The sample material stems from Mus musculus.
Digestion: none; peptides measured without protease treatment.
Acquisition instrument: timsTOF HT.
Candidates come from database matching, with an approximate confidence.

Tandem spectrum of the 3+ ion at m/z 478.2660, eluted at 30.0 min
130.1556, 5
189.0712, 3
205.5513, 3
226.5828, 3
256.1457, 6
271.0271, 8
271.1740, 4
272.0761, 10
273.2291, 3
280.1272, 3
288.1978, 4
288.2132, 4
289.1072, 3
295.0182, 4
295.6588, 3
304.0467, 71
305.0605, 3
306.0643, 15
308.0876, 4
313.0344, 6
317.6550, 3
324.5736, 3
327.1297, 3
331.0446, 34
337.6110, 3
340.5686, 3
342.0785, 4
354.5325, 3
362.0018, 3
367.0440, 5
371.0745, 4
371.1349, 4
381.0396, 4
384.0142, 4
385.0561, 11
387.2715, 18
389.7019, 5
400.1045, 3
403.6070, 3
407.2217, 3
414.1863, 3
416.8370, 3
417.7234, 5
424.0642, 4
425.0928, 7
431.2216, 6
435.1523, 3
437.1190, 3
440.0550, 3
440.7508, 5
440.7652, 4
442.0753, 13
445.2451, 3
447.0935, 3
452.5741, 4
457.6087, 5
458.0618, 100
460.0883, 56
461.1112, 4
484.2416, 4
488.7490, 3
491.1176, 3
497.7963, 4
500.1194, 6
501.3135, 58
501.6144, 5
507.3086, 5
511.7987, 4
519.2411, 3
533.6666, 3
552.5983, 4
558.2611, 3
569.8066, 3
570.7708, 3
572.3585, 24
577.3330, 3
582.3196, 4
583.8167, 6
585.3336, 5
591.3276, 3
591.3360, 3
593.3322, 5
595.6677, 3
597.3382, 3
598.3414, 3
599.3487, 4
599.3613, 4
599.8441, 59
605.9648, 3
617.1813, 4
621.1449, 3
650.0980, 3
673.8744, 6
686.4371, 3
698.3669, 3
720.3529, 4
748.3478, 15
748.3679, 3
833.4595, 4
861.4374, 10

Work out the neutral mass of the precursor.
The neutral mass is 1431.776 Da, from (m/z − 1.00728) × 3.

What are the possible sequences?
SFWRGNLANVIR (prob. 0.99)

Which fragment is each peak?
599.8441  y10 2+
501.3135  y4
387.2715  y3
748.3478  b6
861.4374  b7
431.2216  b7 2+
271.1740  y2-NH3
720.3529  a6
591.3276  y10-NH3 2+
317.6550  b5 2+